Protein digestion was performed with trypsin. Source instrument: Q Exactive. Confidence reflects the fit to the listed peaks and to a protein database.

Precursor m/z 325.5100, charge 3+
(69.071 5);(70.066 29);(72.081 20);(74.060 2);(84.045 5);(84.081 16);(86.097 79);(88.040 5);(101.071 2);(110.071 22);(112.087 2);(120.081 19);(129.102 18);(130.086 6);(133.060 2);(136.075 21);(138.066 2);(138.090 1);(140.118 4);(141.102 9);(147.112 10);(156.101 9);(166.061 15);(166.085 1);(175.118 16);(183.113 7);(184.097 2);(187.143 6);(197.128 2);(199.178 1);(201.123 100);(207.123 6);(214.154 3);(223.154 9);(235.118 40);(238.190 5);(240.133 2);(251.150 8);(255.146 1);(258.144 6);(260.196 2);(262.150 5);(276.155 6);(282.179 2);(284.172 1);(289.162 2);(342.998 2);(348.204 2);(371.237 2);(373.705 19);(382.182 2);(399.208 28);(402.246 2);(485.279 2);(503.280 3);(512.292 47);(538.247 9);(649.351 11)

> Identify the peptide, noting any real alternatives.
DIPHIHSR
ID confidence: 99%
Alternative assignments: none close

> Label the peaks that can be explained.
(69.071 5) ?;(70.066 29) immonium P;(72.081 20) ?;(74.060 2) ?;(84.045 5) ?;(84.081 16) ?;(86.097 79) immonium L/I;(88.040 5) a1;(101.071 2) ?;(110.071 22) immonium H;(112.087 2) immonium R-NH3;(120.081 19) ?;(129.102 18) ?;(130.086 6) ?;(133.060 2) ?;(136.075 21) ?;(138.066 2) ?;(138.090 1) ?;(140.118 4) ?;(141.102 9) ?;(147.112 10) ?;(156.101 9) ?;(166.061 15) ?;(166.085 1) ?;(175.118 16) y1;(183.113 7) ?;(184.097 2) ?;(187.143 6) ?;(197.128 2) ?;(199.178 1) ?;(201.123 100) a2;(207.123 6) int PH-CO;(214.154 3) ?;(223.154 9) int HI-CO;(235.118 40) int PH;(238.190 5) ?;(240.133 2) ?;(251.150 8) int HI;(255.146 1) ?;(258.144 6) ?;(260.196 2) ?;(262.150 5) y2;(276.155 6) ?;(282.179 2) ?;(284.172 1) ?;(289.162 2) ?;(342.998 2) ?;(348.204 2) int IPH;(371.237 2) ?;(373.705 19) y6 2+;(382.182 2) y3-NH3;(399.208 28) y3;(402.246 2) ?;(485.279 2) ?;(503.280 3) ?;(512.292 47) y4;(538.247 9) ?;(649.351 11) y5